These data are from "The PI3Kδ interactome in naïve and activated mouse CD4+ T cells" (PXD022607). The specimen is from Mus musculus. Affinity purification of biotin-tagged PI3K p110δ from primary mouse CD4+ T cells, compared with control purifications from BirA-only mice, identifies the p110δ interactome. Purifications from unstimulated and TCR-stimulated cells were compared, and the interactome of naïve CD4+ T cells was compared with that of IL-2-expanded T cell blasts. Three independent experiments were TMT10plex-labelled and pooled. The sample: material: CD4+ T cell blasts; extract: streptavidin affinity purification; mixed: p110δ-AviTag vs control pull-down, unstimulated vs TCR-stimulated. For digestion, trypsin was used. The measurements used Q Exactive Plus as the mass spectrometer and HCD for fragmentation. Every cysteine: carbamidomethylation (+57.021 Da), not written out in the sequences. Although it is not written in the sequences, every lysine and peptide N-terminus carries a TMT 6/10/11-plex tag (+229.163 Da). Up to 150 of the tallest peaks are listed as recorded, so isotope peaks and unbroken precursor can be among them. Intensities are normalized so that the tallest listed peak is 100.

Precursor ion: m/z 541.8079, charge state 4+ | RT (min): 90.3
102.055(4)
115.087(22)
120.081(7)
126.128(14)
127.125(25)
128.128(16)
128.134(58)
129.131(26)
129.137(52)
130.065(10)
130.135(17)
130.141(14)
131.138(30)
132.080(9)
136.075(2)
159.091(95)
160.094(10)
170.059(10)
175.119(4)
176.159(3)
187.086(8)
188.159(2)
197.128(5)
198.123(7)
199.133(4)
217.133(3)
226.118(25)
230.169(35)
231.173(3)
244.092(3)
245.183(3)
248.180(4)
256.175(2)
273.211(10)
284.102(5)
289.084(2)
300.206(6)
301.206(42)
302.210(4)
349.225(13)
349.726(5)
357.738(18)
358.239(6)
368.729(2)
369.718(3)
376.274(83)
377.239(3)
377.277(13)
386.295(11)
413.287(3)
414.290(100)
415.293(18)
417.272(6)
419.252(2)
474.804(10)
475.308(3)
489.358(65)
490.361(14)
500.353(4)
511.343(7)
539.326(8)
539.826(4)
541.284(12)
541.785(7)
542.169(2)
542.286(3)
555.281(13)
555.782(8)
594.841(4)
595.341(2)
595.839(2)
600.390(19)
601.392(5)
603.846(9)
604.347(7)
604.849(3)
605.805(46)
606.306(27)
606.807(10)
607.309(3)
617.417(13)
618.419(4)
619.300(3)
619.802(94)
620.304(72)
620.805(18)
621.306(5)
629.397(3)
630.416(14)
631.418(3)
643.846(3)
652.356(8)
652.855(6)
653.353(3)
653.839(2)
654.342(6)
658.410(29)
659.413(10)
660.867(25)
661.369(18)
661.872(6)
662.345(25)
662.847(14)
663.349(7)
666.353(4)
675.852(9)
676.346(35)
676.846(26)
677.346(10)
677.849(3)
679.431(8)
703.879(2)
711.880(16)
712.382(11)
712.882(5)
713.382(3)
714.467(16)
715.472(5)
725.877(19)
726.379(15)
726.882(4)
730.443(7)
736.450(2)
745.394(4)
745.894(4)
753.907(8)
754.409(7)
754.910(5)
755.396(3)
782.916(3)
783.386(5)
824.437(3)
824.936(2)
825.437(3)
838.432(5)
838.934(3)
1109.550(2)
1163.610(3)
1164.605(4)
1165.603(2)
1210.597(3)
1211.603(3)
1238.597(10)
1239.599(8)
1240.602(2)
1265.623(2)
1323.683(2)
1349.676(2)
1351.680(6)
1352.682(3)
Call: ALPFWNEEIVPQIK and a sodium ion in place of a proton (+21.982 Da), position not fixed by the fragments, 0.90
Identified fragments: y1 +K 376.27, y2 +I 489.36, y2^2 245.18, y3 +Q 617.42, y4 +P 714.47, y4^2 357.74, y8^2 603.85, y9^2 +N 660.87, y10^2 +W 753.91, b1 +A 301.21, b2 +L 414.29, b3 +P 511.34, b4 +F 658.41, b7 +WNE(na) 1109.55, b8 +E 1238.60, b9 +I 1351.68, y3-NH3 600.39, y4-NH3^2 349.23, y8-H2O^2 594.84, y9-NH3^2 652.36, y10-NH3^2 745.39, a1 273.21, a2 386.30, a4 630.42, a8 1210.60, a9 1323.68, internal VP 197.13, internal PQ-CO 198.12, internal PQ 226.12, Imm-E 102.06, Imm-F 120.08, Imm-W 159.09, cleaved tag 230.17, reporter 126.13, reporter 127.13, reporter 128.13, reporter 128.13, reporter 129.13, reporter 129.14, reporter 130.14, reporter 130.14, reporter 131.14, Imm-W+i 160.09, cleaved tag+i 231.17, b1+i 302.21, y4-NH3^2+i 349.73, y4^2+i 358.24, y1+i 377.28, b2+i 415.29, y2+i 490.36, y8-H2O^2+i 595.34, y8-H2O^2+2i 595.84, y3-NH3+i 601.39, y8^2+i 604.35, y8^2+2i 604.85, y3+i 618.42, a4+i 631.42, y9-NH3^2+i 652.86, y9-NH3^2+2i 653.35, b4+i 659.41, y9^2+i 661.37, y9^2+2i 661.87, y4+i 715.47, y10-NH3^2+i 745.89, y10^2+i 754.41, y10^2+2i 754.91, a8+i 1211.60, b8+i 1239.60, b8+2i 1240.60, b9+i 1352.68